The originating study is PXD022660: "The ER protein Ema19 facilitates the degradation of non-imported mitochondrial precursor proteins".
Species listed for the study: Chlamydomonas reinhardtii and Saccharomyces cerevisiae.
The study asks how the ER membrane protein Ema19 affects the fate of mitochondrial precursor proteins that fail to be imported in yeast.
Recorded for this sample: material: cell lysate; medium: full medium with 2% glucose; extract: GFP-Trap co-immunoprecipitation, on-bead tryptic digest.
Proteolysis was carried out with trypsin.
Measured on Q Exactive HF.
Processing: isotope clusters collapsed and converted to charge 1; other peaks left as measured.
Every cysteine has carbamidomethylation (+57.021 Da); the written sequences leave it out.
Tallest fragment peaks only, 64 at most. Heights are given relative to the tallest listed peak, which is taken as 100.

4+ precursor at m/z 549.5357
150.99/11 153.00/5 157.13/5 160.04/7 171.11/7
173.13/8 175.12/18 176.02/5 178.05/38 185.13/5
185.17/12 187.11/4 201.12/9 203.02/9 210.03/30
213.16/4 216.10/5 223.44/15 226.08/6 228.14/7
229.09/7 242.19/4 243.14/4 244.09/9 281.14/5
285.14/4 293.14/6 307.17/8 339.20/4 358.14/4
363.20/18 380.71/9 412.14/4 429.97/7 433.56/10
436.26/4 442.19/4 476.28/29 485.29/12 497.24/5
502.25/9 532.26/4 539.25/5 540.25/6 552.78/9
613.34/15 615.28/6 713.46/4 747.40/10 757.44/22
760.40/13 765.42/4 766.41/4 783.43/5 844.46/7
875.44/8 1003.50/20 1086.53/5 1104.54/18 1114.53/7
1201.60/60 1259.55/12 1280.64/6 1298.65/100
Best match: GGNEAIKINPPTGADFHITSR - very high
Formula: C95H151N29O31
Theoretical neutral mass: 2194.1131 Da
Intensity explained: 60%
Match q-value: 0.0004
Order taken from the database: G1-N3, A5-I8, G13-A14, T19-S20
Peak assignments: y12 1298.65; y11 1201.60; y4 476.28; y9 1003.50; y1 175.12; y10 1104.54; y3 363.20; y5 613.34; y6 760.40; y12+++ 433.56; internal-NE 244.09; y6++ 380.71; y10++ 552.78; y9++ 502.25; y7 875.44; y5++ 307.17; internal-IN 228.14; b3 229.09; y12-H2O 1280.64; internal-NE-H2O 226.08; y10-H2O 1086.53; internal-NE-CO 216.10; b8 783.43; internal-AI 185.13; internal-PPTGAD 539.25; internal-AI-CO 157.13; b8-NH3 766.41; internal-IK 242.19; b8-H2O 765.42; b5-NH3 412.14; b4 358.14; internal-FH 285.14